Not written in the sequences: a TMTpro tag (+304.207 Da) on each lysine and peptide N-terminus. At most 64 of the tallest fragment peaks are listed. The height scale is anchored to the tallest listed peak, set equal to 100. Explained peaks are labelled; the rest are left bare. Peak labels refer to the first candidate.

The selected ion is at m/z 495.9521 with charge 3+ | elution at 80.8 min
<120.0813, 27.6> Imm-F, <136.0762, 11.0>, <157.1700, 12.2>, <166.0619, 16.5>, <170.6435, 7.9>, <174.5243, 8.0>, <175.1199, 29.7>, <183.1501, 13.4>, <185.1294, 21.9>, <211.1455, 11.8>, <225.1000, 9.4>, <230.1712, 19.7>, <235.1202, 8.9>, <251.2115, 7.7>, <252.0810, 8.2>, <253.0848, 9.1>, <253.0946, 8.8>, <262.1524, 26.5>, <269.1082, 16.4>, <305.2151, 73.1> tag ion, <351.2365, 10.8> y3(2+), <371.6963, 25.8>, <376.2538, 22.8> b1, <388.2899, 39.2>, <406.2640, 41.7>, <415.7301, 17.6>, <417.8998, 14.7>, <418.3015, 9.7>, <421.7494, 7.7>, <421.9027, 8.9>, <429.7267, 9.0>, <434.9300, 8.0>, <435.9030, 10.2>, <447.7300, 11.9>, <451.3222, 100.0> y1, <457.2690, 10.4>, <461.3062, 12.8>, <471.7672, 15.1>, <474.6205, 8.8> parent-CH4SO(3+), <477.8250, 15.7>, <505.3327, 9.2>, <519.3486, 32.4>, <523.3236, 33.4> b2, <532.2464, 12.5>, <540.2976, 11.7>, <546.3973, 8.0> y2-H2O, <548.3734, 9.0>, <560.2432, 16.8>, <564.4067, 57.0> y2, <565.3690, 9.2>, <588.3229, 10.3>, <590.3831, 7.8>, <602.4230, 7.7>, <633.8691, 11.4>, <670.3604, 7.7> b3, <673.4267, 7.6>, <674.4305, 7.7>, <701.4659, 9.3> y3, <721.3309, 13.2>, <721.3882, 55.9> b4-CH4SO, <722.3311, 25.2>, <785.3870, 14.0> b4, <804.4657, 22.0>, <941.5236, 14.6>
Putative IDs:
  AFM[+15.9949]DHLK, probability 99%
PTMs: oxidation on M3
Molecular formula: C55[13C]14H110N12[15N]4O17S
Theoretical neutral mass: 1484.8307 Da
Mass error: +2.6 ppm
Explained intensity: 37%
Backbone bonds with an ion: 6 of 6
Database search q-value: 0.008

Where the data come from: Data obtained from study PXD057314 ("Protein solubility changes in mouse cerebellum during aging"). Taxonomy: Mus musculus. Recorded for this sample: run type: fraction series; material: cerebellum; fraction: 20. Cleavage enzyme: trypsin. MS2 spectra: HCD, acquired on Orbitrap Exploris 480.